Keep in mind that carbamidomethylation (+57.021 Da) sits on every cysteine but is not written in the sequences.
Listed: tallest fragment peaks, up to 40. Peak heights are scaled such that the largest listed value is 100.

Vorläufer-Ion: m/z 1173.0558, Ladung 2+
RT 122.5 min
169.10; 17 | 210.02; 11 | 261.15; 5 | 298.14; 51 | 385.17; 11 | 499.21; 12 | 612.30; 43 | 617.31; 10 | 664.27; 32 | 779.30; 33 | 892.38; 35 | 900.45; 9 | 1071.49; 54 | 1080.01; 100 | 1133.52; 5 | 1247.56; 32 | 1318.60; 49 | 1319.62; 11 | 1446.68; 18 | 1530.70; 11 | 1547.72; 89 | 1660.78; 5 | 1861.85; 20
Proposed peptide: SVPAESNITQANLQLDCQDKN, very strong, 99%
Modifications: only the fixed ones | Formula: C95H157N29O38S | Precursor error: +0.2 ppm | Intensity explained: 94% | Cleavages seen: 12 of 20 | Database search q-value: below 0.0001 | Organism: Pseudomonas putida | Measured neutral mass: 2344.097 Da | Stretches of unproven order: S1-V2, P3-E5, S6-N7, L13-Q14, C17-D19, K20-N21
Fragment ions: 169.10 b2-H2O+, 261.15 y2+, 298.14 internal-PAE, 385.17 internal-PAES, 499.21 internal-PAESN, 612.30 internal-PAESNI, 664.27 y5+, 779.30 y6+, 892.38 y7+, 1071.49 y19-NH3++, 1080.01 y19++, 1133.52 y9+, 1247.56 y10+, 1318.60 y11+, 1446.68 y12+, 1530.70 y13-NH3+, 1547.72 y13+, 1660.78 y14+, 1861.85 y16+

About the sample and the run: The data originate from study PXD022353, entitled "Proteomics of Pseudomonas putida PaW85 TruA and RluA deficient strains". Taxonomy: Pseudomonas putida KT2440. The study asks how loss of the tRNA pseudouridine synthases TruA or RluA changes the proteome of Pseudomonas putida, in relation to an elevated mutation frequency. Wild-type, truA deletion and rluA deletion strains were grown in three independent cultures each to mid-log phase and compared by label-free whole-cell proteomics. Sample details: strain: PaW85 (KT2440 isogenic); material: whole cells; genotype: truA deletion; medium: M9 glucose + casamino acids; time: mid-log phase. Enzyme used for proteolysis: trypsin. Instrument for these spectra: LTQ Orbitrap XL.